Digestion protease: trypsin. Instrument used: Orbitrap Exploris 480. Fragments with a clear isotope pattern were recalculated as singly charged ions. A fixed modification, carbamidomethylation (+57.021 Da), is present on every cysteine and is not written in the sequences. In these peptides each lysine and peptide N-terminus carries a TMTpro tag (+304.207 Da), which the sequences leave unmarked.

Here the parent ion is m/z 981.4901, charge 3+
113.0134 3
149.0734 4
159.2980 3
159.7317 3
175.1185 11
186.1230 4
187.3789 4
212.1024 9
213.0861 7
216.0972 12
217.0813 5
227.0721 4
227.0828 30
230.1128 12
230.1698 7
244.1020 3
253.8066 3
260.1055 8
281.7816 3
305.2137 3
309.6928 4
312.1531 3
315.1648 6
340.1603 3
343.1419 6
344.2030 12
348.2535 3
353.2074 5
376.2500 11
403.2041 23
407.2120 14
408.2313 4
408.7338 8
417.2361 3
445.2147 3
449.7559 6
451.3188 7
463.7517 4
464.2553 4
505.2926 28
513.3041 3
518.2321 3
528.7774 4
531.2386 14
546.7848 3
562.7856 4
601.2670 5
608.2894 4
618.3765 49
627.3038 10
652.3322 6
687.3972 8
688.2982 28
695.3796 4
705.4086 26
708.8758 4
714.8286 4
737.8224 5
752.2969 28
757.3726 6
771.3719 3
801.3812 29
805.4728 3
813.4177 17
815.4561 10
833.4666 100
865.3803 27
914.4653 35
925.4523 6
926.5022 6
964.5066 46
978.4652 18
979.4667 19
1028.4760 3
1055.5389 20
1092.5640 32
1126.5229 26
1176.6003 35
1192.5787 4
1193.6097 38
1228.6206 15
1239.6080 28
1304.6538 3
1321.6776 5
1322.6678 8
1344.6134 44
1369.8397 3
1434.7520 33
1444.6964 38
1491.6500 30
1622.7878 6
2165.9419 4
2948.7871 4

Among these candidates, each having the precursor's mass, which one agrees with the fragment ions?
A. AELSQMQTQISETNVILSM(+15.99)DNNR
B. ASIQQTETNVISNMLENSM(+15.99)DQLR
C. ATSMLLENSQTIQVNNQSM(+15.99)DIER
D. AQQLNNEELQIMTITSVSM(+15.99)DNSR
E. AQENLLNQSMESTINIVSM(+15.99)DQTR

Answer: A, AELSQMQTQISETNVILSM(+15.99)DNNR. Tally of matched b and y ions: 16 for A, 2 for B, 4 for C, 2 for D and 3 for E.

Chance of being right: 0.99
Assignments: y1 at 175.1185, y3 at 403.2041, y4 at 518.2321, y6 at 752.2969, y7 at 865.3803, y8 at 978.4652, b1 at 376.2500, b2 at 505.2926, b3 at 618.3765, b4 at 705.4086, b5 at 833.4666, b6 at 964.5066, b7 at 1092.5640, b8 at 1193.6097, b9 at 1321.6776, b10 at 1434.7520, y5-CH4SO at 601.2670, y6-CH4SO at 688.2982, y7-CH4SO at 801.3812, y8-CH4SO at 914.4653, y11-CH4SO at 1228.6206, y13-CH4SO at 1444.6964, b4-H2O at 687.3972, b5-H2O at 815.4561, b9-NH3 at 1304.6538, a1 at 348.2535, a5 at 805.4728, internal QT-H2O at 212.1024, internal SQ at 216.0972, internal SE at 217.0813, internal QT at 230.1128, internal QM at 260.1055, internal TNV at 315.1648, cleaved tag at 305.2137, y8+i at 979.4667